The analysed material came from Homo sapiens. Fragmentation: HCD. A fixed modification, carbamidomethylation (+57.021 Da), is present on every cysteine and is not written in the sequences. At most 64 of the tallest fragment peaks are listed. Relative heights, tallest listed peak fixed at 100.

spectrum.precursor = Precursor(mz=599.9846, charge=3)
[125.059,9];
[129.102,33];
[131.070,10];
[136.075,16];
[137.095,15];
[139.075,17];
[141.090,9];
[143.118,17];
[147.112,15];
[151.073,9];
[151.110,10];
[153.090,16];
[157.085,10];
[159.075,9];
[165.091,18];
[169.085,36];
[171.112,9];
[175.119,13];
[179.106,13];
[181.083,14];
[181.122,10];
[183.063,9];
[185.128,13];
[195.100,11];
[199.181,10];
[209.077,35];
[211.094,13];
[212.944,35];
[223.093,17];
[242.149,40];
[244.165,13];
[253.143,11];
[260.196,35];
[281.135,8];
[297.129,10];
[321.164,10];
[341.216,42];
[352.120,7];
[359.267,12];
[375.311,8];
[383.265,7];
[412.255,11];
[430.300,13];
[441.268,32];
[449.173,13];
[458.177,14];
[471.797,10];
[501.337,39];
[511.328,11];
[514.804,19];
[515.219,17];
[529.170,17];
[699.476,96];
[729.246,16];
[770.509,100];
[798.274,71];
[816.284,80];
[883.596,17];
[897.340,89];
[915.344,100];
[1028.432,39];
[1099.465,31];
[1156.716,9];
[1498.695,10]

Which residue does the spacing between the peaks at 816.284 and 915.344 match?
The residue mass of valine (V) is 99.068, which matches the gap of 99.060.

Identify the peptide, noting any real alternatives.
M(ox)DHEAESVLAVVAAVLK 99%

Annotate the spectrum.
y1-H2O: 129.102
internal AV-CO: 143.118
y1: 147.112
internal AV: 171.112
internal LA: 185.128
internal VAA: 242.149
y2: 260.196
internal AVVA: 341.216
y3: 359.267
internal VLAV: 383.265
y4: 430.300
b8-H2O^2: 449.173
b8^2: 458.177
y5: 501.337
b4: 529.170
y7: 699.476
b6: 729.246
y8: 770.509
b7-H2O: 798.274
b7: 816.284
y9: 883.596
b8-H2O: 897.340
b8: 915.344
b9: 1028.432
b10: 1099.465